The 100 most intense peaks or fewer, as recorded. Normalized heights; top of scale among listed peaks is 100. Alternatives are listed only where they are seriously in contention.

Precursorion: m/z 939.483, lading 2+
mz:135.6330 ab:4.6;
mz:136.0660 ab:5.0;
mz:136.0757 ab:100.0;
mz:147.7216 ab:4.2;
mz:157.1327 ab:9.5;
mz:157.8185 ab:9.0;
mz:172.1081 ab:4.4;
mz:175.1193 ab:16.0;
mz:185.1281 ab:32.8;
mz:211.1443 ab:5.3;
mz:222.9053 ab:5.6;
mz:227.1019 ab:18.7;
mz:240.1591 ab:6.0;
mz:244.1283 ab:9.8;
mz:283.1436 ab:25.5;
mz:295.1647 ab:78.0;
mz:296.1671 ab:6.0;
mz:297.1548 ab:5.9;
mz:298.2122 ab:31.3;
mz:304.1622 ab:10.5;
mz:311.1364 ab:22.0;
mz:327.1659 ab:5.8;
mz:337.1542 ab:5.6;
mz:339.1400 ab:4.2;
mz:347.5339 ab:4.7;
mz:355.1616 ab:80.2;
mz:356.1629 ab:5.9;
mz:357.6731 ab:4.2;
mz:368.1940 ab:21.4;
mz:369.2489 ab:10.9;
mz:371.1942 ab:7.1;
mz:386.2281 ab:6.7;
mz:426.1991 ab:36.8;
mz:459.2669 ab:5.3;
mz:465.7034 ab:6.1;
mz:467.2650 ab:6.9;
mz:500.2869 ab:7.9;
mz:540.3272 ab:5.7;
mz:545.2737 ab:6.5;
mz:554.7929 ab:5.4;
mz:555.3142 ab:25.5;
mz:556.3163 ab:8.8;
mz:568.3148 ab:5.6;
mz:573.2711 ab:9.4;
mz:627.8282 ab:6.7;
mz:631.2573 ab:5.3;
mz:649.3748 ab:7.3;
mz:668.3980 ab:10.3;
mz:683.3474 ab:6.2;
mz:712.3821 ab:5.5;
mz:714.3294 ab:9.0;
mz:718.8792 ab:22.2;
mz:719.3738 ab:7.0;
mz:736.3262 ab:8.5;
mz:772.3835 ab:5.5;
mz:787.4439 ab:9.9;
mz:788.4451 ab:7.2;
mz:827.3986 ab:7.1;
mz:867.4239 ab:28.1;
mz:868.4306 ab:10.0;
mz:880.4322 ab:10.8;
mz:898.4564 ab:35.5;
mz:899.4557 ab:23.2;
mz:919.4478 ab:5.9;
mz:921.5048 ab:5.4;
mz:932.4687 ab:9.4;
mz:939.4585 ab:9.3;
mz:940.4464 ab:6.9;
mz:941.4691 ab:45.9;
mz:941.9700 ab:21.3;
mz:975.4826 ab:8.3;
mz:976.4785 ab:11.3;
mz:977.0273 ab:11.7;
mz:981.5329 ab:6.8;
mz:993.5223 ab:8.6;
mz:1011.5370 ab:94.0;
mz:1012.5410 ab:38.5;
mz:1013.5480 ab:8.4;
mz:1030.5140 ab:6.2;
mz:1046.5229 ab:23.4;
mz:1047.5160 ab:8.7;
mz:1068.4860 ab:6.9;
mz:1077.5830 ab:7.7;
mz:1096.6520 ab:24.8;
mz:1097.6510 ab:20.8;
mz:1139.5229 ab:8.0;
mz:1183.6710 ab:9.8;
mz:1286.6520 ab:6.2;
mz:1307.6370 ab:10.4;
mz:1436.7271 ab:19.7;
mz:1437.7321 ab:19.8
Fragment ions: 136.0757: immonium Y | 157.1327: a2 | 185.1281: b2 | 211.1443: internal LP | 227.1019: internal PE | 283.1436: internal FY-CO | 295.1647: y2 | 296.1671: y2 13C | 298.2122: b3 | 311.1364: internal FY | 355.1616: internal PEQ | 356.1629: internal PEQ 13C | 369.2489: b4 | 371.1942: internal LAGE | 426.1991: internal PEQA | 555.3142: b6 | 556.3163: b6 13C | 668.3980: b7 | 736.3262: internal PEQAFY | 867.4239: y7 | 868.4306: y7 13C | 880.4322: b9-H2O | 898.4564: b9 | 899.4557: b9 13C | 993.5223: b10-H2O | 1011.5370: b10 | 1012.5410: b10 13C | 1013.5480: b10 13C2 | 1436.7271: b14 | 1437.7321: b14 13C
Candidates:
1) AILAGELDDLPEQAFYL (prob. 99%)
Modified residues: none
Elemental formula: C87H132N18O28
Explained intensity: 59%
Bonds covered: 9 of 16
From protein: ATP synthase subunit beta (atpD, P26527)
Measured neutral mass: 1876.951 Da
Specificity: one end was not made by the enzyme
Order taken from the database: A1-I2, G5-E6, P11-A14, Y16-L17

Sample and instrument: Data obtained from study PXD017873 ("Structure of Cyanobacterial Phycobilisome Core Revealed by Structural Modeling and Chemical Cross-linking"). Species sampled: Synechocystis sp. PCC 6803 substr. GT-S. The sample: treatment: BS3 chemical cross-linking. Cleaved with trypsin. Measured on Q Exactive HF.